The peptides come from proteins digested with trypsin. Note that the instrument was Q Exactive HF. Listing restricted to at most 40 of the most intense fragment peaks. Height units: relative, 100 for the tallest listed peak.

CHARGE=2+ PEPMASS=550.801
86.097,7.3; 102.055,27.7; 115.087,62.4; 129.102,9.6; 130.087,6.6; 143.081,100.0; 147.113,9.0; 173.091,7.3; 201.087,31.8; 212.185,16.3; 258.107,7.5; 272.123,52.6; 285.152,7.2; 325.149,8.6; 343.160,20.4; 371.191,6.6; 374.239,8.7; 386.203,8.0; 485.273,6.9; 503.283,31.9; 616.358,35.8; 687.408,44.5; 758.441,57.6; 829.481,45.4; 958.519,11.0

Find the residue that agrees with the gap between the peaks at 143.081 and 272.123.
The peaks are 129.042 apart, matching glutamate (E) with residue mass 129.043.

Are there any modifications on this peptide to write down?
The answer is no.

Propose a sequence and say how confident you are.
{"AAEAAAIEQVK": "firm, 99%"}

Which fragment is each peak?
143.081 [b2+], 115.087 [a2+], 758.441 [y7+], 272.123 [b3+], 829.481 [y8+], 687.408 [y6+], 616.358 [y5+], 503.283 [y4+], 201.087 [AE internal], 102.055 [imm. E], 343.160 [b4+], 958.519 [y9+], 129.102 [y1-H2O+], 147.113 [y1+], 374.239 [y3+], 325.149 [b4-H2O+], 258.107 [EQ internal], 86.097 [imm. L/I], 173.091 [AE-CO internal], 485.273 [y4-H2O+], 371.191 [IEQ internal], 130.087 [y1-NH3+]

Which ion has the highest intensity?
You are looking at b2+ at m/z 143.081, which corresponds to the first 2 residues (AA), charge 1+.

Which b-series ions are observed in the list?
b2, b3 and b4.

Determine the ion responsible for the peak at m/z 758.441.
The ion at m/z 758.441 is y7+, corresponding to the last 7 residues (AAIEQVK), charge 1+.

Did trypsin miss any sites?
Zero.